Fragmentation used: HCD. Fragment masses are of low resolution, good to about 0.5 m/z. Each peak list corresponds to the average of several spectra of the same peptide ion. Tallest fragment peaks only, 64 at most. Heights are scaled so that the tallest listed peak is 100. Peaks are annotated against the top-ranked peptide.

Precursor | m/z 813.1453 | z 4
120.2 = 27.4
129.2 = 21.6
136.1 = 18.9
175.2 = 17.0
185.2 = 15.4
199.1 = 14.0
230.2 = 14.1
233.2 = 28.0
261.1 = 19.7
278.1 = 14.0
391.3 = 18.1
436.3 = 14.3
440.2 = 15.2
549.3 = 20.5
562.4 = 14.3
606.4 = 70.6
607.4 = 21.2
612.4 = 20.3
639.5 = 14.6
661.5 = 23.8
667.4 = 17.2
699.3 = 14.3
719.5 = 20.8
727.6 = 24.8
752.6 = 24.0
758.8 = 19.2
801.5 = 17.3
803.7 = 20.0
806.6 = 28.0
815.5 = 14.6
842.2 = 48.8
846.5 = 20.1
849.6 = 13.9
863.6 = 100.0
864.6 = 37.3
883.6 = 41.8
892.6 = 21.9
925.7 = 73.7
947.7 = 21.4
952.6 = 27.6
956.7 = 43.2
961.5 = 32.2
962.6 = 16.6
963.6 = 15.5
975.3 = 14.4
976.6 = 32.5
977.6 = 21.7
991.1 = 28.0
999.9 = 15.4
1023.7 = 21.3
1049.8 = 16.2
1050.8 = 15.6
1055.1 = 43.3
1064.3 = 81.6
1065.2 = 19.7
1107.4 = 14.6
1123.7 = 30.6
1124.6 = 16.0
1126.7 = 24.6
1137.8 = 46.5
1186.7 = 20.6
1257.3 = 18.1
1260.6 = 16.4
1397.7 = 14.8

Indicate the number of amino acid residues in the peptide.
30 residues long.

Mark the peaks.
120.2 imm. F | 129.2 a1 | 175.2 y1 | 436.3 y3 | 549.3 y4 | 562.4 y10++ | 606.4 y5 | 607.4 y5 isotope | 667.4 b19+++ | 719.5 y6 | 806.6 y7 | 842.2 b16++ | 846.5 b8 or y8-NH3 | 863.6 y8 | 864.6 y8 isotope | 883.6 b17-H2O++ | 892.6 b17++ | 947.7 b18-H2O++ | 956.7 b18++ | 961.5 b9 | 962.6 b9 isotope | 976.6 y9 | 977.6 y9 isotope | 991.1 b19-H2O++ | 999.9 b19++ | 1055.1 b20-H2O++ | 1064.3 b20++ | 1123.7 y10 | 1124.6 y10 isotope | 1137.8 b21++ | 1257.3 b24-H2O++ | 1260.6 b12 | 1397.7 b13

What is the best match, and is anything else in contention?
RSAEEASDDISVHGPMTQSQFLGSLGINFR, confident, 99%

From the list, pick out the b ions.
b9, b12, b13, b16, b17, b18, b19, b20 and b21.

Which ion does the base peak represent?
That peak, m/z 863.6, is y8: the last 8 residues (GSLGINFR), charge 1+.

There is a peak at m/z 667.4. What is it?
The peak at m/z 667.4 belongs to b19+++, i.e. the first 19 residues (RSAEEASDDISVHGPMTQS), charge 3+.

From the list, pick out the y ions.
y1, y3, y4, y5, y6, y7, y8, y9 and y10.